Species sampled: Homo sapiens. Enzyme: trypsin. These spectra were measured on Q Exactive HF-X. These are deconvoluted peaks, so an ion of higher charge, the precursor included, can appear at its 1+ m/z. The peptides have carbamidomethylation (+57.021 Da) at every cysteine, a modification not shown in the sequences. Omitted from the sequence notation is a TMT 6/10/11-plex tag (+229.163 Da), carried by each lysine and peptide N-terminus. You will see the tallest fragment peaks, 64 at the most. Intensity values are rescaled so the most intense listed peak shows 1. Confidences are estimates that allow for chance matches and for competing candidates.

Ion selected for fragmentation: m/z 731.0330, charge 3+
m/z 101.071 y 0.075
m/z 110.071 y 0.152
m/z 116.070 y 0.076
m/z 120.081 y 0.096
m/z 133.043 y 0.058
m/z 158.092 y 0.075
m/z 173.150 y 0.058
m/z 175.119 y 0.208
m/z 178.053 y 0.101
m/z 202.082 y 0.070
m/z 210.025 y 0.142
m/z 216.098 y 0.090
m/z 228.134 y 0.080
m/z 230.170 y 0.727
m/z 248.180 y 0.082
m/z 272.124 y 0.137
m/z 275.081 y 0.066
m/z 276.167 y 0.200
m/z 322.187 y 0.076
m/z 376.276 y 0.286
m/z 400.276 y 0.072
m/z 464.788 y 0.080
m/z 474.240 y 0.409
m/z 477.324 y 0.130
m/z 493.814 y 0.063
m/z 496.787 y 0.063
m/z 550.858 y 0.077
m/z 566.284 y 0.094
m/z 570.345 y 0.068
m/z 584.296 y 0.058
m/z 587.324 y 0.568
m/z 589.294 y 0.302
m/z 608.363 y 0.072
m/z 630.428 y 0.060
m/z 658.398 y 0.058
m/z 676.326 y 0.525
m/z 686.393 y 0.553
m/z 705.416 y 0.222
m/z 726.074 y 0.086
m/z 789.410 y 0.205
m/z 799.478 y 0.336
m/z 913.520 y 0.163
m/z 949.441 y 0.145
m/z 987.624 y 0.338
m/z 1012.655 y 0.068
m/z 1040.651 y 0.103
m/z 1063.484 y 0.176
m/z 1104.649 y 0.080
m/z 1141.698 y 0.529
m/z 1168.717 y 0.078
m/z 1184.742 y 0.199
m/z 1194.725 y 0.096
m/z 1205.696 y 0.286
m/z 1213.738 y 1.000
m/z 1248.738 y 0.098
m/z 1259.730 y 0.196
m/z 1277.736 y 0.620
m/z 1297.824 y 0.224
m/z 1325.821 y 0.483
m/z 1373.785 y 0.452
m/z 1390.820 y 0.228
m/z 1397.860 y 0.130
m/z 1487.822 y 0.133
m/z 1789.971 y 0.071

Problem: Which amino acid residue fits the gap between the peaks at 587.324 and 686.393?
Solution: Gap: 99.069 | Match: valine (V) | Residue mass: 99.068

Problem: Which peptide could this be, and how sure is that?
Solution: EDIVLNSQNCISPSETR - 99%

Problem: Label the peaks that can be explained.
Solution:
ion	m/z
y1	175.119
y2	276.167
y5	589.294
y6	676.326
y7	789.410
y8	949.441
y9	1063.484
b2	474.240
b3	587.324
b4	686.393
b5	799.478
b6	913.520
y1-NH3	158.092
a4	658.398
int(SPS)	272.124
imm Q	101.071
imm C(cam)	133.043
tag ion	230.170

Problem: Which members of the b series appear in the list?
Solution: b2, b3, b4, b5 and b6.

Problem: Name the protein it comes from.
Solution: Uridylate-specific endoribonuclease (ENDOU, P21128), residues 159 to 175.

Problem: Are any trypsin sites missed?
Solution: No missed cleavages.